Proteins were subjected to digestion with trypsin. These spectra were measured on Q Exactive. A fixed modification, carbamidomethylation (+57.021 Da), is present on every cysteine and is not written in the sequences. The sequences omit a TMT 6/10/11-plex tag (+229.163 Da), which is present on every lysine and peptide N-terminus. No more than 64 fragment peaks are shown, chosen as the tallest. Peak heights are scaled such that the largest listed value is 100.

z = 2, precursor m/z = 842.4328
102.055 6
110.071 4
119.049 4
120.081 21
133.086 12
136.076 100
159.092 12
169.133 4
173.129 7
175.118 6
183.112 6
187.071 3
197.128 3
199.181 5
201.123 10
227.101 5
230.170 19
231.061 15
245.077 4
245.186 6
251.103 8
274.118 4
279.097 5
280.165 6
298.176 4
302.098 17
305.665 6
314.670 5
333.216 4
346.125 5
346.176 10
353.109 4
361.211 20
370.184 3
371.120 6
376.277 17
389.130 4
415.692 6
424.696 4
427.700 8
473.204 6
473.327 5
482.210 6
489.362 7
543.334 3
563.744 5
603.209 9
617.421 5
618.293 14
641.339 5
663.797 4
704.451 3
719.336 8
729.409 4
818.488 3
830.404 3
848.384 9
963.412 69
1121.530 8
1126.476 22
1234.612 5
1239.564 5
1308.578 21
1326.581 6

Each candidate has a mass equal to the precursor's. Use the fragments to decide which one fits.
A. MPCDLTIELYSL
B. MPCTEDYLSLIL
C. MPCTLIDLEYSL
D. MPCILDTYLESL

B, i.e. MPCTEDYLSLIL. Tally of matched b and y ions: 2 for A, 9 for B, 3 for C and 2 for D.

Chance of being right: 0.99
Labelled peaks:
102.055  imm E
136.076  imm Y
173.129  internal-LS-CO
183.112  internal-LS-H2O
201.123  internal-LS
230.170  cleaved tag
245.077  internal-ED
245.186  y2
251.103  internal-DY-CO
279.097  internal-DY
333.216  a1
346.125  internal-TED
361.211  b1
603.209  internal-PCTED
618.293  b3
719.336  b4
848.384  b5
963.412  b6
1126.476  b7
1239.564  b8
1308.578  b9-H2O
1326.581  b9